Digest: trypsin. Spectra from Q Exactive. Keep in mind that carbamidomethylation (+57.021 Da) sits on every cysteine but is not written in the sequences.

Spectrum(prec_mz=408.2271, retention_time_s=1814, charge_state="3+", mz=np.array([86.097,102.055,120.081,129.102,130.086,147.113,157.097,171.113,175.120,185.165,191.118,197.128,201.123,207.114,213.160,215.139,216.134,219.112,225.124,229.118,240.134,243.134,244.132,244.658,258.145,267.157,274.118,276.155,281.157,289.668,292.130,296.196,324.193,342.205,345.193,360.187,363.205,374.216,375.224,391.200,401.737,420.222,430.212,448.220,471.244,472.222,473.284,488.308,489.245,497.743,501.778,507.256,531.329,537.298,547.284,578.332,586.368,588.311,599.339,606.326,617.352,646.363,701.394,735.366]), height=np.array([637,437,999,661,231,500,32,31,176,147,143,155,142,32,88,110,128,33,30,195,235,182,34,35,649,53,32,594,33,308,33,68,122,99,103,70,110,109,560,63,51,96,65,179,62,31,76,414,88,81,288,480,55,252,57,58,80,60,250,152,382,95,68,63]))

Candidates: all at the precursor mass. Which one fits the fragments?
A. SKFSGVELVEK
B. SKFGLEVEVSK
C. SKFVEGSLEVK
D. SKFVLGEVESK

Answer: A

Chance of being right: 0.99
Matched peaks: 147.113 [y1]; 276.155 [y2]; 375.224 [y3]; 488.308 [y4]; 244.658 [y4++]; 617.352 [y5]; 216.134 [b2]; 363.205 [b3]; 507.256 [b5]; 606.326 [b6]; 735.366 [b7]; 129.102 [y1-H2O]; 130.086 [y1-NH3]; 258.145 [y2-H2O]; 599.339 [y5-H2O]; 345.193 [b3-H2O]; 489.245 [b5-H2O]; 588.311 [b6-H2O]; 578.332 [a6]; 157.097 [int(GV)]; 185.165 [int(LV-CO)]; 201.123 [int(VE-CO)]; 213.160 [int(LV)]; 215.139 [int(EL-CO)]; 225.124 [int(EL-H2O)]; 229.118 [int(VE)]; 243.134 [int(EL)]; 274.118 [int(FSG-H2O)]; 292.130 [int(FSG)]; 324.193 [int(VEL-H2O)]; 342.205 [int(VEL)]; 391.200 [int(FSGV)]; 420.222 [int(KFSG)]; 471.244 [int(ELVE)]; 86.097 [immonium L/I]; 102.055 [immonium E]; 120.081 [immonium F]